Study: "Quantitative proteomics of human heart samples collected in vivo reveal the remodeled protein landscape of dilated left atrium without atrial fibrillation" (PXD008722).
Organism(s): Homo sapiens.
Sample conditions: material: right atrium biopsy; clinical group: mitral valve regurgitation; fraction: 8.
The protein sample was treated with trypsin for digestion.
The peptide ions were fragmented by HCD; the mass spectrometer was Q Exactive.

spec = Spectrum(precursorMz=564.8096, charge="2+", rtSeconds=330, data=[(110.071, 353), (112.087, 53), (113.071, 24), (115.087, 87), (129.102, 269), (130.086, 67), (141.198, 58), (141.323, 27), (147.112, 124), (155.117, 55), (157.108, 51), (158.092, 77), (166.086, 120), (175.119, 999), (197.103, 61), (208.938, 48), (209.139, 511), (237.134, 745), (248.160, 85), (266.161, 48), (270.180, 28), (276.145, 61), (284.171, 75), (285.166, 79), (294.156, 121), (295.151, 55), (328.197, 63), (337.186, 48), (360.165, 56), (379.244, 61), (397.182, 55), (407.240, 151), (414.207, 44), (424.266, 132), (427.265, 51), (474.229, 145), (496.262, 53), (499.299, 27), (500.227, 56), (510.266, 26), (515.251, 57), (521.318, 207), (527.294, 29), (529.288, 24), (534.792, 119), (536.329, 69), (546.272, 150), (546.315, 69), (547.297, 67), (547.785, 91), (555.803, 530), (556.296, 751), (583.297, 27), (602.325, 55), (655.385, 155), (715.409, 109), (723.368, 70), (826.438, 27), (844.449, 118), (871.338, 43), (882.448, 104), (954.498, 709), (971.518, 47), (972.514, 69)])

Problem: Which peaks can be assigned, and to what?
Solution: y1 at 175.119; y4 at 474.229; y5 at 602.325; y6 at 715.409; y7 at 844.449; y9²⁺ at 529.288; b3 at 285.166; b4 at 414.207; b5 at 527.294; b6 at 655.385; b6²⁺ at 328.197; b9 at 954.498; y1-H2O at 157.108; y1-NH3 at 158.092; y7-H2O at 826.438; b4-NH3 at 397.182; b5-NH3 at 510.266; a5 at 499.299; p-H2O²⁺ at 555.803; p-NH3²⁺ at 556.296; R-NH3 immonium at 112.087

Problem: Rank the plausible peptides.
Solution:
1) AGREIKPSDR 99%

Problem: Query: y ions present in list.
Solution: y1, y4, y5, y6, y7 and y9.

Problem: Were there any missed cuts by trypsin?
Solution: Missed cleavage count: 1; located after R3.

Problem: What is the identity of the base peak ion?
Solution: Ion y1 is the peak at m/z 175.119: the last residue (R), charge 1+.